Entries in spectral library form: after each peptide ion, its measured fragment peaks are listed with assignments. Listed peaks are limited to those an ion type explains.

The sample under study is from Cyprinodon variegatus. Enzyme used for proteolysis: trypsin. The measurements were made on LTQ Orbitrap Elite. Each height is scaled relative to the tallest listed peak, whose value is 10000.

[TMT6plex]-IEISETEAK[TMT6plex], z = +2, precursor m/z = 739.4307
-----
230.170 [10000] [tag ion]
315.259 [2539] [a1]
343.254 [2298] [b1]
376.277 [1630] [y1]
444.303 [1691] [a2]
447.315 [1390] [y2]
472.297 [6536] [b2]
557.388 [547] [a3]
576.356 [1094] [y3]
585.383 [665] [b3]
672.414 [1169] [b4]
677.402 [1110] [y4]
801.457 [584] [b5]
893.483 [1955] [y6]
1031.539 [1242] [b7]
1477.854 [2954] [p]
-----
Estimated probability: 99%

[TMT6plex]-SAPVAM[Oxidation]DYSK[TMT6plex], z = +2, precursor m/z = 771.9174
-----
136.076 [596] [Imm-Y]
230.170 [10000] [tag ion]
289.207 [1562] [a1]
317.203 [3867] [b1]
360.245 [2346] [a2]
376.276 [2137] [y1]
388.240 [3175] [b2]
463.309 [1017] [y2]
556.365 [848] [a4]
584.359 [868] [b4]
626.371 [1812] [y3]
741.391 [700] [y4]
917.456 [1243] [b7]
959.466 [1078] [y6]
1155.581 [1181] [y8]
-----
Estimated probability: 99%

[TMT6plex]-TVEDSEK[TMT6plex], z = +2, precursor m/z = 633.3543
-----
230.171 [10000] [tag ion]
303.223 [1668] [a1]
331.218 [3999] [b1]
376.276 [2584] [y1]
402.292 [669] [a2]
412.276 [246] [b2-18]
430.287 [1585] [b2]
505.319 [791] [y2]
531.335 [490] [a3]
559.330 [1421] [b3]
574.336 [281] [y3-18]
592.350 [3233] [y3]
624.346 [265] [p-18^2]
674.357 [3676] [b4]
707.379 [1470] [y4]
733.394 [273] [a5]
761.388 [848] [b5]
818.409 [379] [y5-18]
836.420 [1425] [y5]
890.429 [1045] [b6]
935.489 [1267] [y6]
1265.698 [8522] [p]
-----
Estimated probability: 99%

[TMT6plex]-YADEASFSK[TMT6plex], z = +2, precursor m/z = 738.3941
-----
120.081 [234] [Imm-F]
136.076 [290] [Imm-Y]
230.170 [10000] [tag ion]
365.238 [1645] [a1]
376.276 [1593] [y1]
393.233 [1841] [b1]
436.276 [351] [a2]
463.308 [1380] [y2]
464.270 [731] [b2]
579.298 [3553] [b3]
610.376 [719] [y3]
680.346 [854] [a4]
697.409 [1113] [y4]
708.340 [2331] [b4]
751.384 [437] [a5]
768.444 [786] [y5]
779.377 [1245] [b5]
838.412 [439] [a6]
848.397 [220] [b6-18]
866.409 [1390] [b6]
879.471 [290] [y6-18]
897.480 [572] [y6]
985.484 [737] [a7]
1013.485 [634] [b7]
1083.556 [883] [y8]
1100.510 [231] [b8]
1475.778 [2132] [p]
-----
Estimated probability: 99%

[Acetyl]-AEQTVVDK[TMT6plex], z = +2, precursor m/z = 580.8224
-----
101.070 [951] [Imm-Q]
102.055 [3522] [Imm-E]
114.055 [2520] [b1]
230.170 [9449] [tag ion]
243.098 [3359] [b2]
371.156 [1171] [b3]
376.276 [9728] [y1]
454.193 [2694] [b4-18]
472.202 [600] [b4]
491.303 [6186] [y2]
590.372 [10000] [y3]
689.439 [4713] [y4]
790.485 [1877] [y5]
-----
Estimated probability: 99%